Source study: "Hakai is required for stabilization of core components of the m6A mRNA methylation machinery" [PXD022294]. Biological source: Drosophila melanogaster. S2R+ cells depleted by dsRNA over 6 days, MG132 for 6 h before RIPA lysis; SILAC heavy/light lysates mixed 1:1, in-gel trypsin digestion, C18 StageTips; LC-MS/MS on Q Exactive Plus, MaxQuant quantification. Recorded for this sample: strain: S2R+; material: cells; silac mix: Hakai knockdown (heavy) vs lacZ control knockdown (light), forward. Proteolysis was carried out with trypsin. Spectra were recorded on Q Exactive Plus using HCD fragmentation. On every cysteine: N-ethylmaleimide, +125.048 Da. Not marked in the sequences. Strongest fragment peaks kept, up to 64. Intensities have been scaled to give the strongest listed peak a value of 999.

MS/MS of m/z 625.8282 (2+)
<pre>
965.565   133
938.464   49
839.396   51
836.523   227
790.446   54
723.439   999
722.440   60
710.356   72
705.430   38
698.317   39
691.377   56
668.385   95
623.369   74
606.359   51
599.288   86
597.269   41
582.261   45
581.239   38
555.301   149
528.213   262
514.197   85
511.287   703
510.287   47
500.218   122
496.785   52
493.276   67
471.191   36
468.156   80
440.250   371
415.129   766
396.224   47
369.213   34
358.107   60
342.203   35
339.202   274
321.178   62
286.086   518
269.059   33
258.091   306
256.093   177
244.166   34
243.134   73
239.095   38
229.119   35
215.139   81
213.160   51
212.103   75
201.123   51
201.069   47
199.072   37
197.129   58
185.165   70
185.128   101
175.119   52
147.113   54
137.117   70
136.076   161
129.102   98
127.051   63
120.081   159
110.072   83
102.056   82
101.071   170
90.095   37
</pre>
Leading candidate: GCEIVIATPGR(+10.01)
Match confidence: almost certain
Mods: a heavy SILAC label on R11; Chemical formula: C47[13C]6H89N11[15N]4O17S; Calculated monoisotopic mass: 1249.6364 Da; Error: +4.3 ppm; Matched intensity: 66%; Bonds covered: 7 of 10; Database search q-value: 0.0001; Residues whose order the peaks leave open: G1-C2, V5-I6, P9-G10
Explained peaks:
y7: 723.44
b3: 415.13
y5: 511.29
b2: 286.09
y4: 440.25
a2: 258.09
y3: 339.20
b4: 528.21
y8: 836.52
y9: 965.57
a4: 500.22
y1: 185.13
immonium E: 102.06
internal EI-CO: 215.14
internal EI: 243.13
internal IV-CO: 185.17
y5-H2O: 493.28
internal CE: 358.11
y6-H2O: 606.36
internal IV: 213.16
y7-H2O: 705.43
internal CEI: 471.19
internal EIV: 342.20